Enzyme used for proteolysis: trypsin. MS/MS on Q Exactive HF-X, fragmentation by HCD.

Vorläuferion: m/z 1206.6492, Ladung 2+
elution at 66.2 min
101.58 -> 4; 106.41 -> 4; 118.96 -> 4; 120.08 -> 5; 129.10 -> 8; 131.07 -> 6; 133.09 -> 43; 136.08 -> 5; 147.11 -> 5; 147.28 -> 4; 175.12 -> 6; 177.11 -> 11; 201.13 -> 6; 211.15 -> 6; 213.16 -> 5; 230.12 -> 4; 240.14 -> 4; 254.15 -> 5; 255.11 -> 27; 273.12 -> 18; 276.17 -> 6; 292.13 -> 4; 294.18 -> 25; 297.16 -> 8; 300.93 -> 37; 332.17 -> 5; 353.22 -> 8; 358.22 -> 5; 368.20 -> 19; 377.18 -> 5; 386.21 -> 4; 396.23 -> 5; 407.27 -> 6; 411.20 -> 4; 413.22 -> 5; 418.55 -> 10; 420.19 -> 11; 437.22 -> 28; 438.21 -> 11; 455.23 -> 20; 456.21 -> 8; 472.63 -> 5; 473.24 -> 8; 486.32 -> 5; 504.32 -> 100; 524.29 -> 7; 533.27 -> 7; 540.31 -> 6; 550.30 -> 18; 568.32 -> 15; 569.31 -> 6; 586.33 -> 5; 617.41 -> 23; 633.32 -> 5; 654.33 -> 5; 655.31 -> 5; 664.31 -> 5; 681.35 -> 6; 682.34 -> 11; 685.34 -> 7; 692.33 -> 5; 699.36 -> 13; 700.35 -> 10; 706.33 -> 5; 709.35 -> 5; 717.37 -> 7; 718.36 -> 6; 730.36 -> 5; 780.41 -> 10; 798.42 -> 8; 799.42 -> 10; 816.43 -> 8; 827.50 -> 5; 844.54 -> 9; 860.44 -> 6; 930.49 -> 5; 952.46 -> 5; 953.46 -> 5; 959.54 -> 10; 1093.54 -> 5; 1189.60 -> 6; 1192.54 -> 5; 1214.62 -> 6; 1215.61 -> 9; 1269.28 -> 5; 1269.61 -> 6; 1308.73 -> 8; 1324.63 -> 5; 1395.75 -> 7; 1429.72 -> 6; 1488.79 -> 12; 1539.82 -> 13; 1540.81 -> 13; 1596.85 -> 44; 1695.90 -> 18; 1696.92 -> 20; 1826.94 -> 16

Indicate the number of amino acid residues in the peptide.
The peptide has 23 residues.

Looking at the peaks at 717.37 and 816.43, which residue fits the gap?
Here the gap is 99.06, a match for valine (V) with its residue mass of 99.07.

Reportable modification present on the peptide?
No reportable modification.

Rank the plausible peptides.
NGTLSIMVGGSSTTFDQVLPIFK
Confidence: 0.99

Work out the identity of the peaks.
120.08 [immonium F] | 129.10 [y1-18] | 147.11 [y1] | 201.13 [internal LS] | 211.15 [internal LP] | 213.16 [internal VL] | 255.11 [b3-18] | 273.12 [b3] | 276.17 [y2-18] | 294.18 [y2] | 332.17 [internal SIM] | 358.22 [internal PIF] | 368.20 [b4-18] | 386.21 [b4] | 407.27 [y3] | 455.23 [b5-18] | 456.21 [b5-17] | 473.24 [b5] | 486.32 [y4-18] | 504.32 [y4] | 568.32 [b6-18] | 569.31 [b6-17] | 586.33 [b6] | 617.41 [y5] | 699.36 [b7-18] | 700.35 [b7-17] | 717.37 [b7] | 798.42 [b8-18] | 799.42 [b8-17] | 816.43 [b8] | 827.50 [y7-17] | 844.54 [y7] | 930.49 [b10] | 1308.73 [y11] | 1395.75 [y12] | 1539.82 [y14] | 1596.85 [y15] | 1695.90 [y16] | 1826.94 [y17]

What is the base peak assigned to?
m/z 504.32 represents y4, namely the last 4 residues (PIFK), charge 1+.

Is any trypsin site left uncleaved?
None were missed.

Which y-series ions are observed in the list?
y1, y2, y3, y4, y5, y7, y11, y12, y14, y15, y16 and y17.

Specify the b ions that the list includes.
b3, b4, b5, b6, b7, b8 and b10.